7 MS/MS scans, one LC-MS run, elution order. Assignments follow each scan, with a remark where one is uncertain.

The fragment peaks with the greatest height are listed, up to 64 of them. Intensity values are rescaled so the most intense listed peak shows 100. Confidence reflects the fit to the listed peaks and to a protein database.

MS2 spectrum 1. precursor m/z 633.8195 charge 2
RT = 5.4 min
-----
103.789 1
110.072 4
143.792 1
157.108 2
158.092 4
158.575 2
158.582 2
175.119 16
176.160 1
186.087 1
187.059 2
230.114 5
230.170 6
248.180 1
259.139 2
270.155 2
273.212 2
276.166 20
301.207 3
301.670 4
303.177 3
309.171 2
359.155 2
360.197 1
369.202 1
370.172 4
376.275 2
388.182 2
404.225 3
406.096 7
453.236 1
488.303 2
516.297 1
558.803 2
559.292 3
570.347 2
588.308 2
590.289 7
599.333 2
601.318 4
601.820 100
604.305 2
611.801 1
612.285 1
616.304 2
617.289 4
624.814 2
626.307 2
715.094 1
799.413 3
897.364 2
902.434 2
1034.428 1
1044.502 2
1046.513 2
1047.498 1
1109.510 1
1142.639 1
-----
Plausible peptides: {"(+229.16)-ASQM(+15.99)AETQR": "80%"}
Identified fragments:
157.108 y1-H2O
158.092 y1-NH3
175.119 y1
230.170 cleaved tag
273.212 a1
301.207 b1
303.177 y2
404.225 y3
488.303 a3
516.297 b3
599.333 b4-CH4SO
601.820 p-CH4SO 2+
604.305 y5
624.814 p-H2O 2+
799.413 b6-CH4SO
902.434 y8-CH4SO

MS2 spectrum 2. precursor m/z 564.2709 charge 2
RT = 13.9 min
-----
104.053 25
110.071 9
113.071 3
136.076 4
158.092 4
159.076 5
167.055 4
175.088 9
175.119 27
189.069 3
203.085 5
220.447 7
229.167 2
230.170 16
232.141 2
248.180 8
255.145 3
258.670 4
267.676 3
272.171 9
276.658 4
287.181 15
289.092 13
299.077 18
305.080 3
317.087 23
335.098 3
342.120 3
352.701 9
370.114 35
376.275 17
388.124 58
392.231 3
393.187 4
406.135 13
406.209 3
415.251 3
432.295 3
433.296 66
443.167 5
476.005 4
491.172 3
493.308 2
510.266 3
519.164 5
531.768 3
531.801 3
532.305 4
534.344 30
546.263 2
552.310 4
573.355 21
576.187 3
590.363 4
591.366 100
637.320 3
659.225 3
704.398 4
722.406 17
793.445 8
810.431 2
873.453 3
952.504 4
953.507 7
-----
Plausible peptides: not identified

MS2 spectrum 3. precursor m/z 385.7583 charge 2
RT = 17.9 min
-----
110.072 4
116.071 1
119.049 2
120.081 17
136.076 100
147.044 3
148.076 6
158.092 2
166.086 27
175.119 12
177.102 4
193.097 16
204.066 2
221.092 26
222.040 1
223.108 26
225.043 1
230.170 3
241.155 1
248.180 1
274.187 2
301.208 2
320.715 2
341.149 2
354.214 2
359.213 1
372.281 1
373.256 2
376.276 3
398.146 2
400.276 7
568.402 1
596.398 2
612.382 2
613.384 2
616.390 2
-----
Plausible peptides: unidentified

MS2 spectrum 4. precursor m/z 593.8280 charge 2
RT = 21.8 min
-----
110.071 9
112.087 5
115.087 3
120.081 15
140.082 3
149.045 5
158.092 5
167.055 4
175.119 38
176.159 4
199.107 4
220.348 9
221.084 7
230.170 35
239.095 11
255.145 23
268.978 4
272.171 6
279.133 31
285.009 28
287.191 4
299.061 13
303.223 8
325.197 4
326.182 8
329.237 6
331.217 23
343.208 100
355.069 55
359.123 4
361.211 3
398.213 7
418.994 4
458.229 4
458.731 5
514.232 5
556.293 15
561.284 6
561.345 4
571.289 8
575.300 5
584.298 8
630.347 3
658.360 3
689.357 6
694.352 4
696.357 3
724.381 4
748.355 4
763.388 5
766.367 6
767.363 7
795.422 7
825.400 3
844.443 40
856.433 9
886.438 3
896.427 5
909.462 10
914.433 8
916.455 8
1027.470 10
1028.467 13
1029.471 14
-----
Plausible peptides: {"(+229.16)-TPMAVDPAR": "70%"}
Identified fragments:
112.087 R-NH3 immonium
158.092 y1-NH3
175.119 y1
230.170 cleaved tag
303.223 a1
325.197 y3-H2O
326.182 y3-NH3
331.217 b1
343.208 y3
514.232 int PMAVD
630.347 b4
844.443 b6
856.433 y8

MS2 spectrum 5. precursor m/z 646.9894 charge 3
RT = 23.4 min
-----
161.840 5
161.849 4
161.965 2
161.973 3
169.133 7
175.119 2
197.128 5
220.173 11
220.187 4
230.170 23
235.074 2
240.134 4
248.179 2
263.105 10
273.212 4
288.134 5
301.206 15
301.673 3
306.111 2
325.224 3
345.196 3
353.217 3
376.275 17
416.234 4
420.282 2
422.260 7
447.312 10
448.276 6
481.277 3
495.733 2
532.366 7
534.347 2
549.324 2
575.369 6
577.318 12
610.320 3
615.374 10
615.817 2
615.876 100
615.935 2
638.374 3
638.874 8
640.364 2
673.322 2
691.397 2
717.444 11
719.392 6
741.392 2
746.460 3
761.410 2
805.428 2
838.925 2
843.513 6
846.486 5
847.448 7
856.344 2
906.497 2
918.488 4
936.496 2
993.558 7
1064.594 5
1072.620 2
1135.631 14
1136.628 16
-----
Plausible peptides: unknown
A peptide near this m/z would explain some peaks: (+229.16)-AFEAAQAK(+229.16), charge 2, m/z 647.38; its peaks: y1 376.275, y2 447.312, b2 448.276, y3 575.369, b3 577.318, y5 717.444, b5 719.392, y6 846.486, b6 847.448, b7 918.488, y7 993.558

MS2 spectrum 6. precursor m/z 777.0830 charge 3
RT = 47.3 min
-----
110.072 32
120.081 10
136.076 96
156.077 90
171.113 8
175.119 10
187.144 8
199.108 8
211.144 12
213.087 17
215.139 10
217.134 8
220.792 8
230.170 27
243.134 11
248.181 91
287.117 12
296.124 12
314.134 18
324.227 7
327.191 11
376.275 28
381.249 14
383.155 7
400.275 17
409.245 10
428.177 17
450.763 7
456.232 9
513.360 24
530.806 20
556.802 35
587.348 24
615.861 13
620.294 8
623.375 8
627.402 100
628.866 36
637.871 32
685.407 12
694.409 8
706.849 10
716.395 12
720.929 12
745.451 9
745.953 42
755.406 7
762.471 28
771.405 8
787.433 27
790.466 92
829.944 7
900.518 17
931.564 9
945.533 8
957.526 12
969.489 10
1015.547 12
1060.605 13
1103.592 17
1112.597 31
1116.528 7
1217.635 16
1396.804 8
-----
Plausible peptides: none found

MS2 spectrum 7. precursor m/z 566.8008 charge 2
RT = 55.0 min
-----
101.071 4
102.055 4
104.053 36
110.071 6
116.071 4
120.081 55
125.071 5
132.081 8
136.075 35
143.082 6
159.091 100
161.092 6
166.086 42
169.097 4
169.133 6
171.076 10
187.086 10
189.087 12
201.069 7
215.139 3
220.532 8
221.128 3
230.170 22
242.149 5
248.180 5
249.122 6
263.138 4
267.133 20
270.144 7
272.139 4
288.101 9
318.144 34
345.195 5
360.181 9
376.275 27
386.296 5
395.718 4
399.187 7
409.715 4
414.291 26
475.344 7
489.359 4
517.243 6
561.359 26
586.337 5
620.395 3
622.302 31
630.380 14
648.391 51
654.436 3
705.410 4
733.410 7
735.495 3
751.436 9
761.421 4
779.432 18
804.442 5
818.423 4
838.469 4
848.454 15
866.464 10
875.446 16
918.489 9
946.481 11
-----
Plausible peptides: unknown

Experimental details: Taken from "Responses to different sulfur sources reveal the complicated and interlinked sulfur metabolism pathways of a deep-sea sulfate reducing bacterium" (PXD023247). The biological material was derived from Oceanidesulfovibrio marinus. Recorded for this sample: run type: fraction series; strain: CS1; material: cells. Digest: trypsin. Instrument used: Q Exactive Plus. Fragmentation used: HCD.